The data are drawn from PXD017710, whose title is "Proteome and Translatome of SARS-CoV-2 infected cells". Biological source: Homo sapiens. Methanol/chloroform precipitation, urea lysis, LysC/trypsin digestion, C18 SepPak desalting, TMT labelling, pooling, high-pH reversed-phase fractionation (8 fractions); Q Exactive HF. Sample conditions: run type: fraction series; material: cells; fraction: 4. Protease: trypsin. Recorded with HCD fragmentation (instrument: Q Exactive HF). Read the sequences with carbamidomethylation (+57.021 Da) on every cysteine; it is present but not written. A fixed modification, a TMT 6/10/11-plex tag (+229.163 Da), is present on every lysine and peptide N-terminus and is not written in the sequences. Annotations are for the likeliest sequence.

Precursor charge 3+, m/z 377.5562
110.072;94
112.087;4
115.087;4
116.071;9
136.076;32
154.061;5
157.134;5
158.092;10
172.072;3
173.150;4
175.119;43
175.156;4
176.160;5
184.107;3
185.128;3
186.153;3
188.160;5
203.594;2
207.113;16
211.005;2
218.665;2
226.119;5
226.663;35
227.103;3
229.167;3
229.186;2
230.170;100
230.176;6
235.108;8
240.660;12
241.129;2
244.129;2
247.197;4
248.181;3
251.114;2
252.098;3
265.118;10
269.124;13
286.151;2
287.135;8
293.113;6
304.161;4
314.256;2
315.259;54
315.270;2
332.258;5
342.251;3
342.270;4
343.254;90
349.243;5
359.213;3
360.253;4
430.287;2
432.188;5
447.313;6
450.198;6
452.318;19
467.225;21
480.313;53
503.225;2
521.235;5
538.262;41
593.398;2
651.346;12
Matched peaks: {"y1": 175.119, "y2": 304.161, "y3": 467.225, "y4": 538.262, "y5": 651.346, "b1": 343.254, "b2": 480.313, "b2²⁺": 240.660, "b3": 593.398, "y1-NH3": 158.092, "y2-H2O": 286.151, "y2-NH3": 287.135, "y3-NH3": 450.198, "y4-NH3": 521.235, "a1": 315.259, "a2": 452.318, "internal-LA-CO": 157.134, "internal-LA": 185.128, "internal-AY-CO": 207.113, "internal-AY": 235.108, "internal-YE-CO": 265.118, "internal-YE": 293.113, "imm. H": 110.072, "imm. R-NH3": 112.087, "imm. Y": 136.076, "tag ion": 230.170}
Proposed peptide: IHLAYER - 0.99
Molecular formula: C49[13C]4H84N13[15N]O13; Calculated mass: 1129.6447 Da; Error: +1.8 ppm; Intensity explained: 79%; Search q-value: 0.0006; Protein match: E3 ubiquitin-protein ligase RNF128 (RNF128, Q8TEB7); Location: 132-138; Residues the ladder does not order: none